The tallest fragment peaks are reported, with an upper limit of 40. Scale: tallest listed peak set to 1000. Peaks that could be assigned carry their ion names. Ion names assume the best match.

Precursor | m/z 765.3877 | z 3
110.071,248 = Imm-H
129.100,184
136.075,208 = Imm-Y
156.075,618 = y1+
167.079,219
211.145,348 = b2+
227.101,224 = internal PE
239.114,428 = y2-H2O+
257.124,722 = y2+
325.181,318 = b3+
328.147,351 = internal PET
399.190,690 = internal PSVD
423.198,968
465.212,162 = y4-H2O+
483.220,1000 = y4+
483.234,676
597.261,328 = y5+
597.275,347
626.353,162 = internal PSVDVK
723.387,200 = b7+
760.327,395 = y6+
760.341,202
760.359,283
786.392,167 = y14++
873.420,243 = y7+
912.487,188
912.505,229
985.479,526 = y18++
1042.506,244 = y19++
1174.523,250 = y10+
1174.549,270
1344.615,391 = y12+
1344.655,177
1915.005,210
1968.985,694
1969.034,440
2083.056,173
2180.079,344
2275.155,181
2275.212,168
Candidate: LPNPSVDVKGIGDELYNPETH
Reliability: 99%
Also possible: -
PTMs: none
Molecular formula: C101H156N26O35
Precursor mass error: +8.1 ppm
Matched intensity: 58%
Bond coverage: 11 of 20
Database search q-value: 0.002
Residues the ladder does not order: L1-P2, P4-D7, V8-K9, G10-I11, G12-E14, P18-E19

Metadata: The sample comes from Homo sapiens. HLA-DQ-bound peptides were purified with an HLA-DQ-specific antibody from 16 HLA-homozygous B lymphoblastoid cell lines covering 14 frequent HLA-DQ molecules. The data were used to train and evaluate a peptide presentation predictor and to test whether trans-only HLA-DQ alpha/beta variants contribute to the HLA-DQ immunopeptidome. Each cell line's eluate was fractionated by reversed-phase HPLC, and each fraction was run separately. Sample details: run type: fraction series; strain: IHW09063; material: HLA-homozygous B lymphoblastoid cells; medium: RPMI with 15% fetal bovine serum and sodium pyruvate; extract: HLA-DQ-bound peptides (SPVL3 antibody affinity eluate); fraction: RP-HPLC fraction 22. Keep in mind that nobody digested this sample with a protease before measuring it. Instrument: TripleTOF 5600.